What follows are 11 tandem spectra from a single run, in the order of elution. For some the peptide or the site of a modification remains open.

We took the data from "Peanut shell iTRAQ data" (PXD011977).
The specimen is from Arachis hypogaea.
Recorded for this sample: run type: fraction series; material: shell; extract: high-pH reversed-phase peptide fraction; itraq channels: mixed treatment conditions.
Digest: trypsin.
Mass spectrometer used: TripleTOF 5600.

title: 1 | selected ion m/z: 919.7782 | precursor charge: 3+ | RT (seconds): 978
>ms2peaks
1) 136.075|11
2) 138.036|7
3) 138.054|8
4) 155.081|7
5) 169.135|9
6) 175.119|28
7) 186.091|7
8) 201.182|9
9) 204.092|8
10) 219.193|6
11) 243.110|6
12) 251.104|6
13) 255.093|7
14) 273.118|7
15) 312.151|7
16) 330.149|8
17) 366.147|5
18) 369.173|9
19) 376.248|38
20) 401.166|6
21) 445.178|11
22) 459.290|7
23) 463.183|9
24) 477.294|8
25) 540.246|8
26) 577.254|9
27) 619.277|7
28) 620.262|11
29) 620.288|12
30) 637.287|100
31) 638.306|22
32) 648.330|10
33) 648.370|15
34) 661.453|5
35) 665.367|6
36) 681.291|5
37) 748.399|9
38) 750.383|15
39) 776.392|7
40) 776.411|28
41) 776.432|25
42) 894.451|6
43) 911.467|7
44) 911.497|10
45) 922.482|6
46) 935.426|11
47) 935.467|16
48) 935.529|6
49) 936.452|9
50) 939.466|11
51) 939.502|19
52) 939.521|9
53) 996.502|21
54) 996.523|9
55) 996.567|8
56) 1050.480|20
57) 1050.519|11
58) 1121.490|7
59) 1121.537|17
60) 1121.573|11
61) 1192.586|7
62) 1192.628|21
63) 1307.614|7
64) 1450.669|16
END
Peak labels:
| m/z | ion |
|---|---|
| 175.119 | y1 +R |
| 540.246 | y4 +SYD |
| 637.287 | y5 +P |
| 750.383 | y6 +I |
| 935.467 | y8 +GQ |
| 1050.480 | y9 +N[+0.9840] |
| 1121.537 | y10 +A |
| 1450.669 | y14 |
| 376.248 | b1 +[+304.2054]-A |
| 477.294 | b2 +T |
| 648.370 | b4 +GN |
| 776.411 | b5 +Q |
| 939.466 | b6 +Y |
| 996.502 | b7 +G |
| 1192.628 | b9 +PV |
| 273.118 | y2-NH3 |
| 619.277 | y5-H2O |
| 620.262 | y5-NH3 |
| 459.290 | b2-H2O |
| 155.081 | int(GP) |
| 243.110 | int(NQ) |
| 251.104 | int(SY) |
| 463.183 | int(PSYD) |
| 136.075 | imm Y |
Leading candidate: [+304.2054]-ATGNQYGPVDSGNAAN[+0.9840]GQIPSYDR 0.95
Calculated monoisotopic mass: 2756.2945 Da
Explained intensity: 55%

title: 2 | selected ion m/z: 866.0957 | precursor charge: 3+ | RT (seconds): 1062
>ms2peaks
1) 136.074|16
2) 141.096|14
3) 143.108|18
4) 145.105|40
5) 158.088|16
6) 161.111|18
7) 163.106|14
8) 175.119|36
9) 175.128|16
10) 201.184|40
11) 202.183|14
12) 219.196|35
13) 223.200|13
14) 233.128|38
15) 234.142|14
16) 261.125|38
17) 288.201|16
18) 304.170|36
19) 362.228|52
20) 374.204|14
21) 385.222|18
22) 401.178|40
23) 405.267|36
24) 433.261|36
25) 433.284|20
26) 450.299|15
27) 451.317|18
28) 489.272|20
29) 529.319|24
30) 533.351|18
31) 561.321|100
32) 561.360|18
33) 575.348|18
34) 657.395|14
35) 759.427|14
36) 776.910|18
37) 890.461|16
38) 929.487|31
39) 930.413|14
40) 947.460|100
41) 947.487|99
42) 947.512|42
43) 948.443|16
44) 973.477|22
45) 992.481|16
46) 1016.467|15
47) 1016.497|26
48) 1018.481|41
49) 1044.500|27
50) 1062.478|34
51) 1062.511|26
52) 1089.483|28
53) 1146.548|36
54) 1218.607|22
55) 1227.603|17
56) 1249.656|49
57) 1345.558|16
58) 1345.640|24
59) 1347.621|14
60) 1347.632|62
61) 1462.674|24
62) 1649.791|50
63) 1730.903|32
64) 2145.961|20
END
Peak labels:
| m/z | ion |
|---|---|
| 175.119 | y1 +R |
| 288.201 | y2 +L |
| 489.272 | y4 +SN |
| 890.461 | y8 |
| 947.460 | y9 +G |
| 1062.511 | y10 +N[+0.9840] |
| 1218.607 | y11 +R |
| 1347.632 | y12 +E |
| 1462.674 | y13 +D |
| 1018.481 | y18²⁺ |
| 362.228 | b1 +[+304.2054]-G |
| 561.321 | b3 +AQ |
| 1249.656 | b9 |
| 1649.791 | b12 +ERN[+0.9840] |
| 385.222 | y3-NH3 |
| 1044.500 | y10-H2O |
| 2145.961 | y19-H2O |
| 1146.548 | b19-NH3²⁺ |
| 374.204 | int(PYI) |
| 401.178 | int(DER) |
| 136.074 | imm Y |
Leading candidate: [+304.2054]-GAQPYIAEDERN[+0.9840]GMGNVSNLR 0.95
Calculated monoisotopic mass: 2595.2654 Da
Explained intensity: 43%
Protein: AP-4 complex subunit epsilon (Ahy_Scaffold1g107287, A0A444WV44)

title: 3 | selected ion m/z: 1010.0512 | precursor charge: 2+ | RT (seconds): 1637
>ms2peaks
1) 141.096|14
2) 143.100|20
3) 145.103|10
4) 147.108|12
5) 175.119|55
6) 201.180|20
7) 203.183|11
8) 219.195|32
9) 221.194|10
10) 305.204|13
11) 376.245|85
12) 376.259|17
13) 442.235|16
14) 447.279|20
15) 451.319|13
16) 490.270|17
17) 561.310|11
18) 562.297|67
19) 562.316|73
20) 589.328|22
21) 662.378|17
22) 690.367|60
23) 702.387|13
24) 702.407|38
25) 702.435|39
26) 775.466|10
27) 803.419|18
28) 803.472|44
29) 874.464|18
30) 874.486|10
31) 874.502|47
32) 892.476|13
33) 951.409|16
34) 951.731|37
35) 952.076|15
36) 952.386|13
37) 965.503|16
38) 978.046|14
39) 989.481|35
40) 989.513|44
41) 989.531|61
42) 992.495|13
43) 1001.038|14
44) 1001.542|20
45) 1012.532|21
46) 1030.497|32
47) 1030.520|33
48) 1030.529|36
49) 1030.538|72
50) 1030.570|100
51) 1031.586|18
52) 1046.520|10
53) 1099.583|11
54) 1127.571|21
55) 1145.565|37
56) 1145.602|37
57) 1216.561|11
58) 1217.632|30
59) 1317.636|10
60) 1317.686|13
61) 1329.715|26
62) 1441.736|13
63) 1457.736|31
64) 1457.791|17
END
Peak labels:
| m/z | ion |
|---|---|
| 175.119 | y1 +R |
| 490.270 | y4 +ISD |
| 589.328 | y5 +V |
| 702.407 | y6 +I |
| 874.464 | y8 +GD |
| 1030.538 | y10 +GV |
| 1145.565 | y11 +N[+0.9840] |
| 1329.715 | y13 +LA |
| 1457.736 | y14 +Q |
| 376.245 | b1 +[+304.2054]-A |
| 447.279 | b2 +A |
| 562.316 | b3 +D |
| 690.367 | b4 +Q |
| 803.472 | b5 +L |
| 874.486 | b6 +A |
| 989.513 | b7 +N[+0.9840] |
| 1046.520 | b8 +G |
| 1145.602 | b9 +V |
| 1317.636 | b11 +GD |
| 1012.532 | y10-H2O |
| 1127.571 | y11-H2O |
| 1001.038 | p-H2O²⁺ |
| 1001.542 | p-NH3²⁺ |
Leading candidate: [+304.2054]-AADQLAN[+0.9840]GVGDIVISDR 0.90
Calculated monoisotopic mass: 2018.0587 Da
Explained intensity: 45%
Protein: ABC transporter domain-containing protein (Ahy_A08g039361, A0A445BWK1)

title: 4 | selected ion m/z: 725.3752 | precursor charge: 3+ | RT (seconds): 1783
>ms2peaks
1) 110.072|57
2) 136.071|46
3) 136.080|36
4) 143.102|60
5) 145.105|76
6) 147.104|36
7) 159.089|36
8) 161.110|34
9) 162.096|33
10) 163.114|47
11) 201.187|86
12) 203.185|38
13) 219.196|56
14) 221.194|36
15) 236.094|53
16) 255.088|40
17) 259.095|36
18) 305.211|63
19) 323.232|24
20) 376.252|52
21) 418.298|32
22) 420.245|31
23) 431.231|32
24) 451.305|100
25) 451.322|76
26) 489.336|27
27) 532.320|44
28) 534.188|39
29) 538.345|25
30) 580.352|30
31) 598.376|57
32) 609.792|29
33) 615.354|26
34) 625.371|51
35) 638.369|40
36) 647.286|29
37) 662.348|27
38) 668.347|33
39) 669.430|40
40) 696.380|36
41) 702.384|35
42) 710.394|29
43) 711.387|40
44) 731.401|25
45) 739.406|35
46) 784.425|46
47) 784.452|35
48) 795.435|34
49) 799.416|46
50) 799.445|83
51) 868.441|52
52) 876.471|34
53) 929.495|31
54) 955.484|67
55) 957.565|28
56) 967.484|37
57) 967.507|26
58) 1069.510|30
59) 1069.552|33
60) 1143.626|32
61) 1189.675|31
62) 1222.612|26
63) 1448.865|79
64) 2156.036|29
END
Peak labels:
| m/z | ion |
|---|---|
| 710.394 | y6 |
| 955.484 | y9 +SGT |
| 1069.552 | y10 +N |
| 376.252 | b1 +[+304.2054]-A |
| 668.347 | b3 +EY |
| 739.406 | b4 +A |
| 967.507 | b6 +ID |
| 110.072 | imm H |
| 305.211 | cleaved tag |
Leading candidate: [+304.2054]-AEYAIDHNSGTGALFFR with an M+1 precursor 0.60

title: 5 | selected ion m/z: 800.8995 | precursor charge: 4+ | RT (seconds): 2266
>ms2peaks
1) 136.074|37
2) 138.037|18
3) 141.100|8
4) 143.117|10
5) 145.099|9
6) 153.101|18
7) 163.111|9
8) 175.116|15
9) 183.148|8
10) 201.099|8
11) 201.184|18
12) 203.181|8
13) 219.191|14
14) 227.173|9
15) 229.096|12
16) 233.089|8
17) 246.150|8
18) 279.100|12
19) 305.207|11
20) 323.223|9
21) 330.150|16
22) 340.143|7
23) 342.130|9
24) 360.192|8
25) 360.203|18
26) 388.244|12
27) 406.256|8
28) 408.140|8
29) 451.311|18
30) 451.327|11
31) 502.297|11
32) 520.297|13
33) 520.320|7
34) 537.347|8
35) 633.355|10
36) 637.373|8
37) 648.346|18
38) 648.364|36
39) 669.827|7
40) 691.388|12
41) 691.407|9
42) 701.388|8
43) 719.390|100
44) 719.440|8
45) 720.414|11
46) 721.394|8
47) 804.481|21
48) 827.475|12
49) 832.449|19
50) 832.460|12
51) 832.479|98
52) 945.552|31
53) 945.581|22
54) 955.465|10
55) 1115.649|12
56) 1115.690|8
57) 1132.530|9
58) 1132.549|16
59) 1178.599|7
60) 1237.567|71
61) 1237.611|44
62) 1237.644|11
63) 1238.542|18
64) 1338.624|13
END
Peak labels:
| m/z | ion |
|---|---|
| 175.116 | y1 +R |
| 406.256 | b1 +[+304.2054]-T |
| 520.297 | b2 +N |
| 648.364 | b3 +Q |
| 719.390 | b4 +A |
| 832.479 | b5 +L |
| 945.581 | b6 +I |
| 1115.690 | b8 +IG |
| 502.297 | b2-H2O |
| 701.388 | b4-H2O |
| 804.481 | a5 |
| 360.192 | int(M[+15.9949]IV) |
| 408.140 | int(YDE) |
| 136.074 | imm Y |
Leading candidate: [+304.2054]-TNQALIIGIYDELMTPGQC[+57.0215]NM[+15.9949]IVER with an M+1 precursor 0.45; alternatively [+304.2054]-TNQALIIGIYDELM[+15.9949]TPGQC[+57.0215]NMIVER with an M+1 precursor 0.25; alternatively [+304.2054]-TNQALIIGIYDELM[+15.9949]TPGQC[+57.0215]N[+0.9840]MIVER 0.10

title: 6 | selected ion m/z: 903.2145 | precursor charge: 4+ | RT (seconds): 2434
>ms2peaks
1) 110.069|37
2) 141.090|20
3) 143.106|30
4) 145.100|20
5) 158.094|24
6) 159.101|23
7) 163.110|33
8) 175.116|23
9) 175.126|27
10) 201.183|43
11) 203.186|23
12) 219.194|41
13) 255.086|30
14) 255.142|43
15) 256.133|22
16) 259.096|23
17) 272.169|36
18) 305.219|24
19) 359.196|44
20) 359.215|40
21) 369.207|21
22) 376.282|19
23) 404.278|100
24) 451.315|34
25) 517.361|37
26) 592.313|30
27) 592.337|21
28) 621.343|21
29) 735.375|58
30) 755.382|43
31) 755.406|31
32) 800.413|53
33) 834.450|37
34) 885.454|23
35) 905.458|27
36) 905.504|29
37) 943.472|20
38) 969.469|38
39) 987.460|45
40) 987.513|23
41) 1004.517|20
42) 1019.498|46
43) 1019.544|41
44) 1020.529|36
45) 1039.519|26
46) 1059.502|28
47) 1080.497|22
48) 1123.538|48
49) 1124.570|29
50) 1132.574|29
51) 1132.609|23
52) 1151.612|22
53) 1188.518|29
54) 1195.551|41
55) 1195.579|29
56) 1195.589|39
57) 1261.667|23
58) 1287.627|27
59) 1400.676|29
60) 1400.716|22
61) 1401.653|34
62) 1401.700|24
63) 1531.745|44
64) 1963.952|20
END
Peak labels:
| m/z | ion |
|---|---|
| 175.116 | y1 +R |
| 272.169 | y2 +P |
| 621.343 | y5 +YVS |
| 735.375 | y6 +N |
| 834.450 | y7 +V |
| 1019.544 | y9 +NA |
| 1132.609 | y10 +I |
| 1261.667 | y11 +E |
| 592.313 | b3 +[+304.2054]-SAE |
| 755.382 | b4 +Y |
| 987.460 | b6 +MT |
| 1195.579 | b8 +HA |
| 1963.952 | b16 |
| 1039.519 | b18²⁺ +GG |
| 1124.570 | b20²⁺ +VA |
| 158.094 | y1-NH3 |
| 255.142 | y2-NH3 |
| 969.469 | b6-H2O |
| 1531.745 | b12-H2O |
| 1287.627 | b23-NH3²⁺ |
| 110.069 | imm H |
Leading candidate: [+304.2054]-SAEYMTHAPLGSLN[+0.9840]SVGGVATEINAVNYVSPR 0.65; alternatively [+304.2054]-SAEYMTHAPLGSLNSVGGVATEINAVNYVSPR with an M+1 precursor 0.25
Deamidation and a 13C precursor both add about 1 Da.

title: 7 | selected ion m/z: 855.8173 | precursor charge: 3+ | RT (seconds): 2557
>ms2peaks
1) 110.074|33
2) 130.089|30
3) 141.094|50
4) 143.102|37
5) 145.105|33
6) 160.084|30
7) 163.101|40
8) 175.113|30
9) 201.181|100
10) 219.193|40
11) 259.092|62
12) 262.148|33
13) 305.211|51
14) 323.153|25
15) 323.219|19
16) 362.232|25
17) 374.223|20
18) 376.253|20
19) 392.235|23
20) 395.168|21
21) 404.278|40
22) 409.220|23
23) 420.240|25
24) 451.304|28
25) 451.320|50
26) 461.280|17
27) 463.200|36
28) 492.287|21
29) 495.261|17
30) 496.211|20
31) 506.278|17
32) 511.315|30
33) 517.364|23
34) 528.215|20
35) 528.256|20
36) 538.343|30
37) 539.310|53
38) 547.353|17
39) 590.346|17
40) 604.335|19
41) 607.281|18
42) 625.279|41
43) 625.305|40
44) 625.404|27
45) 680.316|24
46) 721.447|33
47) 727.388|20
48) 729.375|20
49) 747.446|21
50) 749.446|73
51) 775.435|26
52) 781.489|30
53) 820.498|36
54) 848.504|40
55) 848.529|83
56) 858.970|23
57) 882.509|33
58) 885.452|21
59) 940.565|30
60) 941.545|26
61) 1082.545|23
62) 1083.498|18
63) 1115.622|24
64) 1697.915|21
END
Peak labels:
| m/z | ion |
|---|---|
| 451.320 | y1 +K[+304.2054] |
| 538.343 | y2 +S |
| 882.509 | y6 |
| 604.335 | y9²⁺ +DPI |
| 858.970 | y14²⁺ |
| 392.235 | b1 +[+304.2054]-S |
| 539.310 | b2 +F |
| 749.446 | b4 +PL |
| 848.529 | b5 +V |
| 511.315 | a2 |
| 721.447 | a4 |
| 305.211 | cleaved tag |
Leading candidate: [+304.2054]-SFPLVPPSLDDPITGVSSK[+304.2054] with an M+1 precursor 0.85
Calculated monoisotopic mass: 2563.4359 Da
Explained intensity: 25%
Protein: 2-hydroxyisoflavanone dehydratase (DS421_19g674250, A0A6B9VER0)

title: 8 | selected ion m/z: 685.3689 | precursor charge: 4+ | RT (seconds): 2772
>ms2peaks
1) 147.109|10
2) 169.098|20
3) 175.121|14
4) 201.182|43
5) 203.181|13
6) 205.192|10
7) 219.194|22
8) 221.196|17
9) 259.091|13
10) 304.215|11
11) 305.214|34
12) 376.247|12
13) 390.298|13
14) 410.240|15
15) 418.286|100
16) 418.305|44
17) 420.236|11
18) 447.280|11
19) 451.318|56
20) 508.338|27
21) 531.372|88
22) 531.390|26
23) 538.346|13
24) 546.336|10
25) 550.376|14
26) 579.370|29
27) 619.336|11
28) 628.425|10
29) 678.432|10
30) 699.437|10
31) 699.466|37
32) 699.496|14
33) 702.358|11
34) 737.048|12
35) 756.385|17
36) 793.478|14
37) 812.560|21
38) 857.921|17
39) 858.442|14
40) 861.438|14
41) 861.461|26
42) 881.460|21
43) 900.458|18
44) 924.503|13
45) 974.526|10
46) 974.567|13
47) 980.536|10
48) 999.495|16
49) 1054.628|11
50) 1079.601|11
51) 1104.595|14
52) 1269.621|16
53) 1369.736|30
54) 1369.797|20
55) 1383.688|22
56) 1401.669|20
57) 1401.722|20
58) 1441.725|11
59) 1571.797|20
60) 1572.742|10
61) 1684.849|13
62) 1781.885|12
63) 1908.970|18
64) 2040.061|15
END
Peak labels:
| m/z | ion |
|---|---|
| 451.318 | y1 +K[+304.2054] |
| 508.338 | y2 +G |
| 579.370 | y3 +A |
| 678.432 | y4 +V |
| 793.478 | y5 +D |
| 924.503 | y6 +M |
| 420.236 | b1 +[+304.2054]-D |
| 619.336 | b3 +AQ |
| 756.385 | b4 +H |
| 1401.722 | b10 |
| 857.921 | b13²⁺ +IAE |
| 1269.621 | b9-H2O |
| 1383.688 | b10-H2O |
Leading candidate: [+304.2054]-DAQHPFSLSNIAEVMDVAGK[+304.2054] with an M+1 precursor 0.98
Calculated monoisotopic mass: 2736.4366 Da
Explained intensity: 21%
Protein: Hydroxymethylglutaryl-CoA synthase (Ahy_B05g079165, A0A444Z990)

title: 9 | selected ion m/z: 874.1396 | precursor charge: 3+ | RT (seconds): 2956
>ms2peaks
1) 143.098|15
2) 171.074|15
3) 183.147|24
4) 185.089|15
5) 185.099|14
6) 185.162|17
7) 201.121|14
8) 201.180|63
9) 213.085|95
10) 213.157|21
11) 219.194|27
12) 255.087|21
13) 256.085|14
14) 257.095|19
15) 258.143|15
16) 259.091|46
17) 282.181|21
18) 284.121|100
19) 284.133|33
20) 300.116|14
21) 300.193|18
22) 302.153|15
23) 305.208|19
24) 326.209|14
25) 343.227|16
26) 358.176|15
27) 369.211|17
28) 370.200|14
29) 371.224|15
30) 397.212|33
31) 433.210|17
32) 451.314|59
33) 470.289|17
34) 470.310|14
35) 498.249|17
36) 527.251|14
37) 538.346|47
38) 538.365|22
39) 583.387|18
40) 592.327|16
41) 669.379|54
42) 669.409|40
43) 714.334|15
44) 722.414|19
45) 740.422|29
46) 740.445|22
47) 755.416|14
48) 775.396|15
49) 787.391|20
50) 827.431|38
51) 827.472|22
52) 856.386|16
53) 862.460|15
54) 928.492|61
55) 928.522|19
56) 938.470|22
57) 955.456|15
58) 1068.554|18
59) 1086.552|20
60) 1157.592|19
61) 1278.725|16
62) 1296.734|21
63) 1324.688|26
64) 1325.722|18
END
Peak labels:
| m/z | ion |
|---|---|
| 451.314 | y1 +K[+304.2054] |
| 538.346 | y2 +S |
| 669.379 | y3 +M |
| 740.422 | y4 +A |
| 827.472 | y5 +S |
| 928.522 | y6 +T |
| 1324.688 | y10 |
| 213.157 | b2 +VI |
| 300.193 | b3 +S |
| 470.289 | b5 +LG |
| 583.387 | b6 +I |
| 755.416 | b8 +GD |
| 1086.552 | b11 +TTE |
| 722.414 | y4-H2O |
| 282.181 | b3-H2O |
| 1068.554 | b11-H2O |
| 185.162 | a2 |
| 258.143 | int(SLG) |
| 284.121 | int(PDA) |
| 371.224 | int(ISLG) |
| 498.249 | int(PDAIT) |
| 305.208 | cleaved tag |
Leading candidate: VISLGIGDTTEPIPDAITSAMSK[+304.2054] 0.99
Calculated monoisotopic mass: 2619.3984 Da
Explained intensity: 38%

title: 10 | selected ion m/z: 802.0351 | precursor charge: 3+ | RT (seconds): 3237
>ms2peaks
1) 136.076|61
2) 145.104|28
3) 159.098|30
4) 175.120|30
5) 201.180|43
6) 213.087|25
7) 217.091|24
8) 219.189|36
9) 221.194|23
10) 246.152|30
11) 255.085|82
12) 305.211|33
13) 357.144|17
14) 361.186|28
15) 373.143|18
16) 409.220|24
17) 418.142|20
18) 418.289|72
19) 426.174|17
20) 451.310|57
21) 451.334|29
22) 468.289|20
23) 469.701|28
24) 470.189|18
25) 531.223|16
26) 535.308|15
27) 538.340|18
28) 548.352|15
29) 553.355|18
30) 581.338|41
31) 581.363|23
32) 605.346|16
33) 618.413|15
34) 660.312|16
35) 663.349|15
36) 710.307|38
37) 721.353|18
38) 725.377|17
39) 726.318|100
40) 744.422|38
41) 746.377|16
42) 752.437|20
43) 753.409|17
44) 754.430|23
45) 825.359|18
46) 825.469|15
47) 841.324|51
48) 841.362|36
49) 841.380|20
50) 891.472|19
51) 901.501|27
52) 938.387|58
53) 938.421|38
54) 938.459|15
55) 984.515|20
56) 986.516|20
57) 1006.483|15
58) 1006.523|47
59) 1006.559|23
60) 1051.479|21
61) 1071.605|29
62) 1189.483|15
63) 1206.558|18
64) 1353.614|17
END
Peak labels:
| m/z | ion |
|---|---|
| 175.120 | y1 +R |
| 409.220 | y3 +SF |
| 726.318 | y6 +GME |
| 841.362 | y7 +N[+0.9840] |
| 938.387 | y8 +P |
| 469.701 | y8²⁺ |
| 1051.479 | y9 +L |
| 418.289 | b1 +[+304.2054]-L |
| 581.363 | b2 +Y |
| 744.422 | b3 +Y |
| 1006.523 | b5 +FD |
| 1353.614 | b8 +MSE |
| 1206.558 | b7-H2O |
| 553.355 | a2 |
| 136.076 | imm Y |
| 305.211 | cleaved tag |
Leading candidate: [+304.2054]-LYYFDMSELPN[+0.9840]GMESFR 0.98
Calculated monoisotopic mass: 2403.1070 Da
Explained intensity: 35%

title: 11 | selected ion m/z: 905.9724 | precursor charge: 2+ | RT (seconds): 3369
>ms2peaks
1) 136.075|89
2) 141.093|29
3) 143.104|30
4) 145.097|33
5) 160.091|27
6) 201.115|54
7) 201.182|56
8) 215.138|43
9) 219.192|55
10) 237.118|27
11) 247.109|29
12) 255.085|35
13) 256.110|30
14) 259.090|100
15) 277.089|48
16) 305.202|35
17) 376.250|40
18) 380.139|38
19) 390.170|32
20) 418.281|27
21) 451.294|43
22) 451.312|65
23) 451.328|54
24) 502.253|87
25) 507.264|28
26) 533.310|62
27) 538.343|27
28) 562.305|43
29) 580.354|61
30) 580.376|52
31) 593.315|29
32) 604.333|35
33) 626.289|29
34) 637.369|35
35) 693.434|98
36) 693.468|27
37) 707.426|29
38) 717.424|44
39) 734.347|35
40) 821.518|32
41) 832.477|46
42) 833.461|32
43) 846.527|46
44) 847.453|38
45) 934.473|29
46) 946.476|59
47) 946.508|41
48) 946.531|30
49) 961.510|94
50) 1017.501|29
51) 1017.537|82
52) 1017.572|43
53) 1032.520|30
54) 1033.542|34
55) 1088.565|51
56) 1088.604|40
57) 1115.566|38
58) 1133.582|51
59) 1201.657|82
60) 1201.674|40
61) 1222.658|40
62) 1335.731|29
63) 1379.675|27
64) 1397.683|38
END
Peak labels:
| m/z | ion |
|---|---|
| 376.250 | b1 +[+304.2054]-A |
| 562.305 | b3 +AN[+0.9840] |
| 847.453 | b6 +GDI |
| 946.508 | b7 +V |
| 1017.537 | b8 +A |
| 1088.604 | b9 +A |
| 1201.674 | b10 +I |
| 946.476 | y9-H2O |
Leading candidate: [+304.2054]-AAN[+0.9840]GDIVAAIM[+15.9949]ELTT 0.45